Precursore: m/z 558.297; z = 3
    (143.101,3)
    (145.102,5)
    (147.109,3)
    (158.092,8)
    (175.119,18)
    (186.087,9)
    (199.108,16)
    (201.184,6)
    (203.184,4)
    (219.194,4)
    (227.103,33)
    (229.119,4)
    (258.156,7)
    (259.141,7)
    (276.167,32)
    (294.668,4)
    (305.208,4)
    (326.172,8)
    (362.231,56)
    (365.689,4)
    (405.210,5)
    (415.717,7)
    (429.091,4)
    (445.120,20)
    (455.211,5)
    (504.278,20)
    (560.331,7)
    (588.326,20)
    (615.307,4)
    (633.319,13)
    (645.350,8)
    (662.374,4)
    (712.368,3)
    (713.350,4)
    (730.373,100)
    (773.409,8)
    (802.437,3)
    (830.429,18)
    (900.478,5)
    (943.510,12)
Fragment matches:
y1 175.119
y2 276.167
y3 405.210
y4 504.278
y5 633.319
y6 730.373
y6^2 365.689
y8 900.478
b1 362.231
b3 588.326
b4 645.350
b5 773.409
b6 830.429
b7 943.510
y1-NH3 158.092
y2-H2O 258.156
y2-NH3 259.141
y5-H2O 615.307
y6-H2O 712.368
y6-NH3 713.350
a3 560.331
a6 802.437
GQ internal 186.087
PE-CO internal 199.108
PE internal 227.103
EV internal 229.119
PEV internal 326.172
PEVE internal 455.211
whole tag 305.208
Candidate: (+304.21)-GPEGQGLPEVETR (99%)
Modified residues: an iTRAQ 8-plex tag on the N-terminus
Share of listed intensity explained: 87%
Stretches of unproven order: P2-E3

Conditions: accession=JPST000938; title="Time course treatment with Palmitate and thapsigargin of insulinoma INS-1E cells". Material from Rattus rattus was analysed. Experimental condition: material: INS-1E insulinoma cells; strain: INS-1E. The protein sample was treated with trypsin for digestion. MS/MS on LTQ Orbitrap Velos, fragmentation by HCD.